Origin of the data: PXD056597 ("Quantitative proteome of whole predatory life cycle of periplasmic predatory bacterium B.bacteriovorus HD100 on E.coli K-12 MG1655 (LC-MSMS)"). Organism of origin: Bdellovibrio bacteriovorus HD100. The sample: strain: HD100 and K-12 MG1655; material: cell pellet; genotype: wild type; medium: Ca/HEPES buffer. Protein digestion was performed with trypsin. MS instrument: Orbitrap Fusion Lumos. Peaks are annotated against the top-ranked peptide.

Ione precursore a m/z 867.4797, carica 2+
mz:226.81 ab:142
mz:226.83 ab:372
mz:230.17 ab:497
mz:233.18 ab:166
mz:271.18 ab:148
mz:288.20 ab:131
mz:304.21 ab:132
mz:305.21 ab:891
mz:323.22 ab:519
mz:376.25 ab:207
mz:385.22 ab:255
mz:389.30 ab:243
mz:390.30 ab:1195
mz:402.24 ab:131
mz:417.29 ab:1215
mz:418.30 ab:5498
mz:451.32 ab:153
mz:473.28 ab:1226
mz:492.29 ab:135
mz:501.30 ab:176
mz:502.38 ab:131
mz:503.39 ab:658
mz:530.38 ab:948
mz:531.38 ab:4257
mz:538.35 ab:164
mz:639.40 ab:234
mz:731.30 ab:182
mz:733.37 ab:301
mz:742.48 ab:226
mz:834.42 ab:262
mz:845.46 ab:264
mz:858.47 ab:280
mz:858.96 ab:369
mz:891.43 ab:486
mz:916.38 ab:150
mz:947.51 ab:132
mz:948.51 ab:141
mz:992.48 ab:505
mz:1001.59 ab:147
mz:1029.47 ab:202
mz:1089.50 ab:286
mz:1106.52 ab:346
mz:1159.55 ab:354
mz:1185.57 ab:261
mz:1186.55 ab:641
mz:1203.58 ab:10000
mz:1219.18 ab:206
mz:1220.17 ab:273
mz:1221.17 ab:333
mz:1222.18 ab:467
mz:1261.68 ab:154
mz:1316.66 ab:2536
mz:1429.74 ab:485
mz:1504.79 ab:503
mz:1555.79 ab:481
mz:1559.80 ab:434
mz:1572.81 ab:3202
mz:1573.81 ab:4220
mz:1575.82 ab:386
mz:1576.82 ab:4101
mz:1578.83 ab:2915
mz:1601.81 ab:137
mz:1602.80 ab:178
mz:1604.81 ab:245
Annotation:
  288.20 y2
  402.24 y3
  473.28 y4
  834.42 y7
  891.43 y8
  992.48 y9
  1106.52 y10
  1203.58 y11
  1316.66 y12
  418.30 b1
  531.38 b2
  742.48 b4
  1001.59 b7
  1261.68 b9
  271.18 y2-NH3
  385.22 y3-NH3
  1089.50 y10-NH3
  1185.57 y11-H2O
  1186.55 y11-NH3
  1429.74 b11-NH3
  390.30 a1
  503.39 a2
  858.47 parent-H2O++
  858.96 parent-NH3++
  305.21 whole tag
Top hit: (+304.21)-LIPNTGTMEANLR (99%)
Precursor error: -1.0 ppm
Intensity explained: 55%
Protein match: ABC transporter, substrate binding protein (appA, Q6ML31)
Residues: 250-262
Organism: Bdellovibrio bacteriovorus